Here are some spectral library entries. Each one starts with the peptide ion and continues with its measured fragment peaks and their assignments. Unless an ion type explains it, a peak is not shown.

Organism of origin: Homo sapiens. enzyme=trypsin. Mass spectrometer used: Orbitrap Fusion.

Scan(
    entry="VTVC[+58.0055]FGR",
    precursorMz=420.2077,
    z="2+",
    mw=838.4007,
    peakList=[(120.081, 27, "imm. F"), (158.093, 45, "y1-NH3"), (173.130, 99, "a2"), (175.120, 63, "y1"), (183.114, 33, "b2-H2O"), (201.125, 24, "b2"), (215.116, 28, "y2-NH3"), (232.144, 19, "y2"), (362.186, 23, "y3-NH3"), (379.213, 23, "y3"), (540.229, 100, "y4"), (639.296, 67, "y5"), (740.348, 58, "y6")]
)
Match probability: 99%

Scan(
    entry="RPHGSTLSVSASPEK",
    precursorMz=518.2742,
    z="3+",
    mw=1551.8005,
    peakList=[(129.102, 35, "y1-H2O"), (130.087, 8, "y1-NH3"), (147.113, 15, "y1"), (187.109, 12, "y3^2"), (254.162, 22, "b2"), (258.147, 12, "y2-H2O"), (300.657, 13, "y6-H2O^2"), (309.662, 12, "y6^2"), (318.667, 14, "b6^2"), (366.205, 10, "b7-H2O^2"), (373.211, 54, "y3"), (375.209, 13, "b7^2"), (409.720, 34, "b8-H2O^2"), (418.724, 15, "b8^2"), (460.247, 18, "y4"), (480.221, 9, "int(PHGST)"), (531.286, 14, "y5"), (608.328, 12, "a6"), (618.315, 100, "y6"), (636.325, 37, "b6"), (717.387, 16, "y7"), (749.415, 18, "b7"), (804.417, 40, "y8"), (818.433, 28, "b8-H2O"), (836.443, 14, "b8")]
)
Match probability: 99%